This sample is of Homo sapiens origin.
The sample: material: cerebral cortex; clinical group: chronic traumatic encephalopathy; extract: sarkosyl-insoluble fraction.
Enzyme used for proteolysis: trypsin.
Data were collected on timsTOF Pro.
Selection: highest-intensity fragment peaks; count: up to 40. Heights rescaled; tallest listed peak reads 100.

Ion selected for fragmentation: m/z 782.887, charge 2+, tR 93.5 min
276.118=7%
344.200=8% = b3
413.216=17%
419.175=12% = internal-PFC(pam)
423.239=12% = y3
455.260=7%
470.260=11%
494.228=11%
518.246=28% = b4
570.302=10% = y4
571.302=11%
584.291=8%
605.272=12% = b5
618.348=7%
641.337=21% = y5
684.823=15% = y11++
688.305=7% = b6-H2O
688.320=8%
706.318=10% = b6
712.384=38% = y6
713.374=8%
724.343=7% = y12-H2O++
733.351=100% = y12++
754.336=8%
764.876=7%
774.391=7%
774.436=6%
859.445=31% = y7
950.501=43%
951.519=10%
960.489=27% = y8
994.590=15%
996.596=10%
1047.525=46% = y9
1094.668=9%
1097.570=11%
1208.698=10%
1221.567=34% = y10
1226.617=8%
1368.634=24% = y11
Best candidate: VPFC(pam)STFAAFFTR
Estimated confidence: very strong, 99%
Elemental formula: C75H105N17O18S; Calculated mass: 1563.7544 Da; Explained intensity: 65%; Bond coverage: 10 of 12; From protein: Transketolase (TKT, P29401); Observed mass: 1563.759 Da; Termini: one end was not made by the enzyme; Order not fixed by the main ion series: F11-R13